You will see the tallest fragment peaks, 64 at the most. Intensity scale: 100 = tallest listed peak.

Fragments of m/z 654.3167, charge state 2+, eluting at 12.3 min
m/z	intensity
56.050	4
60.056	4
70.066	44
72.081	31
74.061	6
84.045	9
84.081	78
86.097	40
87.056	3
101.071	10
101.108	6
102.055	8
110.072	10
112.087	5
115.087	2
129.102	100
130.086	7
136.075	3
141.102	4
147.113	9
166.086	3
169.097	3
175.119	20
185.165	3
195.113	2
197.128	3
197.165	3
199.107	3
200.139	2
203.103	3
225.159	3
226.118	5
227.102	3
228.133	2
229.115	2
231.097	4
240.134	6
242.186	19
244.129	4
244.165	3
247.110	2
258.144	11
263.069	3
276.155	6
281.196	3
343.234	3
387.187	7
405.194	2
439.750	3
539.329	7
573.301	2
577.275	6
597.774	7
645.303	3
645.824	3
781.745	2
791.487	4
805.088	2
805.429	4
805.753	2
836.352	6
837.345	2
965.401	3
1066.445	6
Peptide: LKTEGSDLC(pam)DR (0.99)
PTMs: propionamide on C9
Elemental formula: C52H90N16O21S
Error: +0.1 ppm
Matched intensity: 39%
Bonds covered: 6 of 10
Protein match: Dolichyl-diphosphooligosaccharide--protein glycosyltransferase subunit 1 (RPN1, P04843)
What each peak is:
56.050	4	none
60.056	4	none
70.066	44	none
72.081	31	none
74.061	6	imm(T)
84.045	9	imm(E-H2O)
84.081	78	imm(K-NH3)
86.097	40	imm(L/I)
87.056	3	none
101.071	10	none
101.108	6	imm(K)
102.055	8	imm(E)
110.072	10	none
112.087	5	imm(R-NH3)
115.087	2	none
129.102	100	none
130.086	7	none
136.075	3	none
141.102	4	none
147.113	9	none
166.086	3	none
169.097	3	none
175.119	20	y1
185.165	3	none
195.113	2	none
197.128	3	none
197.165	3	none
199.107	3	none
200.139	2	none
203.103	3	none
225.159	3	b2-NH3
226.118	5	none
227.102	3	none
228.133	2	none
229.115	2	none
231.097	4	none
240.134	6	none
242.186	19	b2
244.129	4	none
244.165	3	none
247.110	2	none
258.144	11	none
263.069	3	none
276.155	6	none
281.196	3	none
343.234	3	b3
387.187	7	none
405.194	2	none
439.750	3	none
539.329	7	none
573.301	2	none
577.275	6	y4
597.774	7	y10++
645.303	3	none
645.824	3	none
781.745	2	none
791.487	4	none
805.088	2	none
805.429	4	none
805.753	2	none
836.352	6	y7
837.345	2	none
965.401	3	y8
1066.445	6	y9

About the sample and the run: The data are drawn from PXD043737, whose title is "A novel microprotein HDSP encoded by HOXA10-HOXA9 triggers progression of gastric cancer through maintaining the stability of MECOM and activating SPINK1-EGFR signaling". The sample analysed here came from Homo sapiens. Protein digestion was performed with trypsin. Fragment spectra were generated by HCD and measured on Q Exactive HF.